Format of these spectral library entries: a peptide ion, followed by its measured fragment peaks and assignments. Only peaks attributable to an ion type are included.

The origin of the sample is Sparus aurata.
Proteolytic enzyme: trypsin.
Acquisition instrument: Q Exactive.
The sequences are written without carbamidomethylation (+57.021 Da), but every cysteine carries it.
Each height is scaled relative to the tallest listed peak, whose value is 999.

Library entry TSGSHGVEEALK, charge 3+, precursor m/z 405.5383
84.045=494 E-H2O immonium
84.081=686 K-NH3 immonium
86.097=999 L/I immonium
102.055=198 E immonium
110.072=847 H immonium
129.102=564 y1-H2O
130.086=515 y1-NH3
145.061=69 internal SG
147.113=622 y1
161.092=409 a2
171.077=48 b2-H2O
189.087=147 b2
195.088=54 internal HG
225.098=73 internal SH
260.197=126 y2
264.109=53 internal GSH-H2O
282.119=65 internal GSH
331.234=85 y3
369.151=60 internal SGSH
441.737=298 y8²⁺
513.763=70 y10²⁺
557.281=269 y11²⁺
589.319=91 y5
745.409=268 y7
Confidence in the match: 99%

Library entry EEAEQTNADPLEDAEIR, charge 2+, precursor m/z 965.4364
175.119=182 y1
201.087=203 internal EA
288.202=221 y2
488.281=201 y4
942.486=999 y8
1057.517=186 y9
1128.551=173 y10
1242.594=257 y11
1343.640=289 y12
Confidence in the match: 99%

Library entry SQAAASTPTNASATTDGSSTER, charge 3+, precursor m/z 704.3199
158.092=154 y1-NH3
175.119=341 y1
199.071=158 b2-NH3
216.098=924 b2
287.135=571 b3
295.140=181 internal PTN-H2O
313.150=321 internal PTN
358.171=189 b4
384.188=388 internal PTNA
411.197=133 b5-H2O
429.209=190 b5
599.277=147 b7-H2O
617.289=127 b7
636.294=999 y6
738.830=117 y15-H2O²⁺
751.321=700 y7
852.370=715 y8
953.415=904 y9
1006.441=141 y10-H2O
1024.451=396 y10
1093.476=153 y11-H2O
1111.484=531 y11
1476.644=118 y15-H2O
Confidence in the match: 99%